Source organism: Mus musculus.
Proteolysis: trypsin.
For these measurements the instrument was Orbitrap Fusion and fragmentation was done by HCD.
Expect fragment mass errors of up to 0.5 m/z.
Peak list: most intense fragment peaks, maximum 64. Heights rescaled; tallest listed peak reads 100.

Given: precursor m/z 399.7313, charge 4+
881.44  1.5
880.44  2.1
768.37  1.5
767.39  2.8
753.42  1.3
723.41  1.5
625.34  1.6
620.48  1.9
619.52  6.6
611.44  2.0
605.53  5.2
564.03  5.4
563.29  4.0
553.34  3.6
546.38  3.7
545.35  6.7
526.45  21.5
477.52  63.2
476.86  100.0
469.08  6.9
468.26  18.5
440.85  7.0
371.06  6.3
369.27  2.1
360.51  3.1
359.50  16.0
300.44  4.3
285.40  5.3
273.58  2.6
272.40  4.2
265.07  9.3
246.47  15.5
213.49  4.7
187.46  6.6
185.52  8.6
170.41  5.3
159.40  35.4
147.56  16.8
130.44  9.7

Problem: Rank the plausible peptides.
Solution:
* RQDALRPDVWLVK (very strong)

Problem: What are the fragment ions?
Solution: 130.44 = y1-NH3; 147.56 = y1; 159.40 = W immonium; 246.47 = y2; 285.40 = b2; 359.50 = y3; 360.51 = y3 13C; 371.06 = b6++; 476.86 = b8++; 526.45 = b9++; 545.35 = y4; 619.52 = b10++